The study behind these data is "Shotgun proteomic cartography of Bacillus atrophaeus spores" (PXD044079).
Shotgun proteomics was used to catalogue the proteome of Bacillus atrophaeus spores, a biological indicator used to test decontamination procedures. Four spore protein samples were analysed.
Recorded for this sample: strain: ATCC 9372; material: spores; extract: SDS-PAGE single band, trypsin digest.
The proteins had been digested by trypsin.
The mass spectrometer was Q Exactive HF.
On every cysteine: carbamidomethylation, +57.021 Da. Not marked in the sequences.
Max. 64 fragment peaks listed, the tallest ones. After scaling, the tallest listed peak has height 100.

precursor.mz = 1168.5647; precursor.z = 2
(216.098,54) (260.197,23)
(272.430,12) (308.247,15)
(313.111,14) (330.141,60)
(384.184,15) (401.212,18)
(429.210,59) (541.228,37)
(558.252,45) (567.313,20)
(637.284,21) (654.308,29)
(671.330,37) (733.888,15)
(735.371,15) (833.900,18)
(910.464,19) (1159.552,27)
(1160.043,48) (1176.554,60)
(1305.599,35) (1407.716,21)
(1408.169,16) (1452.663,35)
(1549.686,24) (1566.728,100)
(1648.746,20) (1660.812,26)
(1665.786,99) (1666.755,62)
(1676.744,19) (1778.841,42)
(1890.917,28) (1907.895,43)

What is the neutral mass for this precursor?
Take the m/z, subtract 1.00728, multiply what remains by 2, and you get 2335.115 Da.

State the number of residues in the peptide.
It contains 20 residues.

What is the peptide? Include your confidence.
TNNVEIVNFEHEQNTGSYLK [99%]

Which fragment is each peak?
1566.73	y13
1665.79	y14
1176.55	y10
330.14	b3
429.21	b4
216.10	b2
1160.04	precursor-NH3^2
558.25	b5
1907.90	y16
1778.84	y15
671.33	b6
541.23	b5-NH3
1452.66	y12
1305.60	y11
654.31	b6-NH3
1890.92	y16-NH3
1159.55	precursor-H2O^2
1549.69	y13-NH3
260.20	y2
1648.75	y14-NH3
567.31	y5
910.46	y8
401.21	a4
313.11	b3-NH3

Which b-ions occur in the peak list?
b2, b3, b4, b5 and b6.

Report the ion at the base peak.
The peak at m/z 1566.728 is assigned to y13, which represents the last 13 residues (NFEHEQNTGSYLK), charge 1+.